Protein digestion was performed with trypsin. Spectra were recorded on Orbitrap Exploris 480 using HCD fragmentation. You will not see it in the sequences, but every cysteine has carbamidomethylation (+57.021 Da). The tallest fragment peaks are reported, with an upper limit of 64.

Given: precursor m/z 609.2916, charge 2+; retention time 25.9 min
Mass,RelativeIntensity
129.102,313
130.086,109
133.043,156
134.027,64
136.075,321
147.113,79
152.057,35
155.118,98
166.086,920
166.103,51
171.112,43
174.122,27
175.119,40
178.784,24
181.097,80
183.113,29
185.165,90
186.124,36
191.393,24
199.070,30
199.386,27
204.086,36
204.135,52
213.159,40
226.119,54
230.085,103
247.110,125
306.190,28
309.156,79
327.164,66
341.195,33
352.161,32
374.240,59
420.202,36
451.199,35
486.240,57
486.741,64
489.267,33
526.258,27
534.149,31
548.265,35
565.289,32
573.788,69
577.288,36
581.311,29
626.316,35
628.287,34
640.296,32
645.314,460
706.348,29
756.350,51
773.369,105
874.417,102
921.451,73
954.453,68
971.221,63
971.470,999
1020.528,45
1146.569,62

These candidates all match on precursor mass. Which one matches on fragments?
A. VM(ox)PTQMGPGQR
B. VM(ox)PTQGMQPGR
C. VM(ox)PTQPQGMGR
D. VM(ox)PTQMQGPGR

C - VM(ox)PTQPQGMGR. Matched b and y fragment ions: 7 for A, 7 for B, 9 for C and 7 for D.

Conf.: very strong, 99%
Fragment matches:
| m/z | ion |
|---|---|
| 971.470 | y9 |
| 645.314 | y6 |
| 247.110 | b2 |
| 773.369 | y7 |
| 874.417 | y8 |
| 309.156 | int PTQ-H2O |
| 954.453 | y9-NH3 |
| 327.164 | int PTQ |
| 486.741 | y9++ isotope |
| 486.240 | y9++ |
| 756.350 | y7-NH3 |
| 175.119 | y1 |
| 577.288 | precursor-CH4SO++ |
| 420.202 | y4 |
| 548.265 | y5 |
| 628.287 | y6-NH3 |
| 183.113 | b2-CH4SO |